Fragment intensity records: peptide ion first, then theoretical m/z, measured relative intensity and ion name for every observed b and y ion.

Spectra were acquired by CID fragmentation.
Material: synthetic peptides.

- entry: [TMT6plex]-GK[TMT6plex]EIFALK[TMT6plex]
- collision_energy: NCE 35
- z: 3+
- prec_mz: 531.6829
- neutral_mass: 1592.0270
188.642(1) = y1^2;
287.192(1) = b1;
322.728(6) = b2^2;
376.276(23) = y1;
387.250(100) = b3^2;
443.792(67) = b4^2;
475.300(3) = y6^2;
489.360(21) = y2;
517.326(52) = b5^2;
552.845(49) = b6^2;
560.397(25) = y3;
609.387(24) = b7^2;
653.929(4) = y7^2;
707.465(37) = y4;
773.492(2) = b3;
820.549(15) = y5;
886.576(2) = b4;
949.592(3) = y6;
1033.645(1) = b5;
1104.682(2) = b6;
1217.766(1) = b7
END

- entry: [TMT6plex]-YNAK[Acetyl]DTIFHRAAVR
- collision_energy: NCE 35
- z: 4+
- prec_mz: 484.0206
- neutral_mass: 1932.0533
286.685(4) = y5^2;
355.214(4) = y6^2;
357.545(7) = y9^3;
374.713(6) = b4^2;
393.234(1) = b1;
395.888(7) = y10^3;
416.262(1) = y4;
428.749(22) = y7^2;
432.227(2) = b5^2;
452.590(20) = y11^3;
476.269(10) = y12^3;
507.276(11) = b2;
530.286(1) = b11^3;
535.815(18) = y9^2;
572.363(1) = y5;
578.314(11) = b3;
586.988(1) = b13^3;
593.328(100) = y10^2;
678.381(12) = y11^2;
748.419(3) = b4;
863.446(2) = b5
END

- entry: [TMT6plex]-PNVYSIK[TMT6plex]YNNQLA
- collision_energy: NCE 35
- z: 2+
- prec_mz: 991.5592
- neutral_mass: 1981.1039
441.266(6) = b2;
540.334(11) = b3;
630.889(12) = b7^2;
703.398(11) = b4;
712.421(10) = b8^2;
721.896(2) = y10^2;
769.443(20) = b9^2;
790.430(11) = b5;
826.464(33) = b10^2;
890.493(100) = b11^2;
903.514(8) = b6;
947.035(80) = b12^2;
1079.605(13) = y7;
1192.689(4) = y8;
1260.772(8) = b7;
1279.721(11) = y9;
1423.835(3) = b8;
1442.784(11) = y10;
1537.878(2) = b9;
1541.853(2) = y11;
1651.921(1) = b10;
1655.895(1) = y12
END

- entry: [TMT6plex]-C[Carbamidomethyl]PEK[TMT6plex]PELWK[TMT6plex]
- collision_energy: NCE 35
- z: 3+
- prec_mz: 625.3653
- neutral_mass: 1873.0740
376.276(10) = y1;
390.201(23) = b1;
451.271(2) = y5^2;
487.254(44) = b2;
535.807(3) = b5^2;
562.355(13) = y2;
600.328(41) = b6^2;
629.900(8) = y6^2;
656.870(15) = b7^2;
675.439(19) = y3;
694.421(2) = y7^2;
742.948(100) = y8^2;
749.910(6) = b8^2;
804.482(2) = y4;
901.534(20) = y5;
973.554(2) = b4
END

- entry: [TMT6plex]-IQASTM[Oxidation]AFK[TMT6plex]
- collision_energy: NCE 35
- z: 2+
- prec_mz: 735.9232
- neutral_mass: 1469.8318
343.254(100) = b1;
371.212(1) = y4^2;
376.276(78) = y1;
471.313(83) = b2;
500.770(2) = y7^2;
523.344(51) = y2;
542.350(61) = b3;
564.800(8) = y8^2;
594.381(45) = y3;
629.382(53) = b4;
730.430(6) = b5;
741.417(8) = y4;
842.464(26) = y5;
877.465(20) = b6;
929.496(46) = y6;
948.502(29) = b7;
1000.534(56) = y7;
1095.571(47) = b8;
1128.592(89) = y8
END

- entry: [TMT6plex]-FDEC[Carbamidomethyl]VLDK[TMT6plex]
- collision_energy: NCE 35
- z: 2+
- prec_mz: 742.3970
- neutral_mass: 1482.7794
376.276(70) = y1;
377.239(11) = b1;
491.303(16) = y2;
492.266(48) = b2;
604.387(16) = y3;
621.308(17) = b3;
703.455(8) = y4;
781.339(11) = b4;
863.486(18) = y5;
880.407(16) = b5;
992.528(40) = y6;
993.491(20) = b6;
1107.555(26) = y7;
1108.518(100) = b7
END

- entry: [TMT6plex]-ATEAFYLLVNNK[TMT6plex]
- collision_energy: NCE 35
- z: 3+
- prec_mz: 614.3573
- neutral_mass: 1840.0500
302.684(2) = y3^2;
352.219(5) = y4^2;
376.276(29) = y1;
408.761(7) = y5^2;
465.303(2) = y6^2;
490.319(43) = y2;
546.834(5) = y7^2;
602.335(31) = b4;
604.362(100) = y3;
620.369(7) = y8^2;
703.430(38) = y4;
749.403(19) = b5;
816.514(7) = y5;
912.466(36) = b6;
1025.551(43) = b7;
1138.635(10) = b8
END

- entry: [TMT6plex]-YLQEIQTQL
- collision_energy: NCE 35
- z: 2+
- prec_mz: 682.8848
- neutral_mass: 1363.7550
260.160(10) = y2;
361.208(23) = y3;
393.234(5) = b1;
489.267(29) = y4;
506.318(7) = b2;
602.351(12) = y5;
634.376(16) = b3;
731.393(7) = y6;
763.419(33) = b4;
859.452(5) = y7;
876.503(99) = b5;
972.536(4) = y8;
1004.561(100) = b6;
1105.609(38) = b7
END

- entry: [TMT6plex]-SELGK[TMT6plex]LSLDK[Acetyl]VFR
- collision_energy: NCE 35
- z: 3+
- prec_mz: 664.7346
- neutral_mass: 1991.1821
317.202(4) = b1;
322.187(2) = y2;
421.256(1) = y3;
446.245(12) = b2;
487.308(17) = b5^2;
543.850(15) = b6^2;
559.329(5) = b3;
587.366(11) = b7^2;
591.361(69) = y4;
616.350(2) = b4;
643.908(8) = b8^2;
688.927(2) = y9^2;
701.421(100) = b9^2;
706.388(5) = y5;
717.438(14) = y10^2;
773.980(30) = y11^2;
786.474(35) = b10^2;
819.472(5) = y6;
836.008(24) = b11^2;
838.501(12) = y12^2;
906.504(12) = y7;
909.542(31) = b12^2;
1019.588(7) = y8;
1173.724(2) = b7
END

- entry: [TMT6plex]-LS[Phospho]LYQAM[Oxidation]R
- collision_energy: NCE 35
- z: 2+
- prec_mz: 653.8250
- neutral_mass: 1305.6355
322.154(2) = y2;
343.254(10) = b1;
393.191(7) = y3;
399.202(31) = y6^2;
482.702(1) = y7^2;
510.253(9) = b2;
521.250(12) = y4;
623.337(100) = b3;
684.313(12) = y5;
786.400(12) = b4;
797.397(25) = y6;
914.459(12) = b5;
964.396(3) = y7;
985.496(5) = b6;
1132.531(4) = b7
END

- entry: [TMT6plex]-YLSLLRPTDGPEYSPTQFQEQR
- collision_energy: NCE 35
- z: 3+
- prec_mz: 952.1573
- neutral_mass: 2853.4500
303.178(1) = y2;
393.234(2) = b1;
488.313(5) = b6^2;
506.318(2) = b2;
560.279(2) = y4;
587.363(1) = b8^2;
593.350(2) = b3;
644.877(100) = b9^2;
673.388(3) = b10^2;
706.434(3) = b4;
707.347(3) = y5;
721.914(1) = b11^2;
783.863(1) = y13^2;
786.435(11) = b12^2;
819.518(3) = b5;
835.406(1) = y6;
867.967(5) = b13^2;
911.483(6) = b14^2;
936.453(5) = y7;
940.427(2) = y16^2;
960.009(2) = b15^2;
975.619(2) = b6;
1010.533(2) = b16^2;
1018.477(2) = y17^2;
1033.506(6) = y8;
1075.019(4) = y18^2;
1120.538(5) = y9;
1131.561(3) = y19^2;
1148.097(3) = b18^2;
1175.077(5) = y20^2;
1212.126(2) = b19^2;
1231.619(6) = y21^2;
1276.647(10) = b20^2;
1283.601(9) = y10;
1288.746(4) = b9;
1340.676(6) = b21^2;
1509.697(2) = y12;
1566.718(37) = y13;
1879.846(1) = y16
END

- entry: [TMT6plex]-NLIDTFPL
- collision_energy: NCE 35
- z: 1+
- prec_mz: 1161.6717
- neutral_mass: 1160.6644
344.213(2) = b1;
457.297(7) = b2;
570.381(11) = b3;
685.408(43) = b4;
786.456(32) = b5;
933.524(100) = b6;
1030.577(4) = b7
END